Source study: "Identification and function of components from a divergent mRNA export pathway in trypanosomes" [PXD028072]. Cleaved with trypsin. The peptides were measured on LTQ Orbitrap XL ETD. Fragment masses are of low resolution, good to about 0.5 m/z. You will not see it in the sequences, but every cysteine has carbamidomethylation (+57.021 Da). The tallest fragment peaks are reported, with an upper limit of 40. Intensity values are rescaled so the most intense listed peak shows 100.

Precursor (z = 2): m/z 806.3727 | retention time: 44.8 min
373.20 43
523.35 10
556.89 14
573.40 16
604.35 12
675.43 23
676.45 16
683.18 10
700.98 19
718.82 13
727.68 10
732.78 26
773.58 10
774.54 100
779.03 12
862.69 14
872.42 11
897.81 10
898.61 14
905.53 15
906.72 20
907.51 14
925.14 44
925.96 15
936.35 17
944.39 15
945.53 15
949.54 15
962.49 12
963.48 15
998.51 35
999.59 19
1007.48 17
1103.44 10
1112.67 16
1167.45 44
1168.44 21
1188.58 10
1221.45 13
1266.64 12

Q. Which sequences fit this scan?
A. {"FPTVCAM(+15.99)SESLPEK": "99%"}

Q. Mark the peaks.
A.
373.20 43 y3+
523.35 10 unknown
556.89 14 unknown
573.40 16 y5+
604.35 12 unknown
675.43 23 unknown
676.45 16 unknown
683.18 10 unknown
700.98 19 unknown
718.82 13 unknown
727.68 10 unknown
732.78 26 y13++
773.58 10 unknown
774.54 100 unknown
779.03 12 unknown
862.69 14 unknown
872.42 11 unknown
897.81 10 unknown
898.61 14 unknown
905.53 15 unknown
906.72 20 unknown
907.51 14 unknown
925.14 44 unknown
925.96 15 unknown
936.35 17 y8+
944.39 15 unknown
945.53 15 unknown
949.54 15 unknown
962.49 12 unknown
963.48 15 unknown
998.51 35 unknown
999.59 19 unknown
1007.48 17 y9+
1103.44 10 unknown
1112.67 16 unknown
1167.45 44 y10+
1168.44 21 y10+ isotope
1188.58 10 unknown
1221.45 13 b11-H2O+
1266.64 12 y11+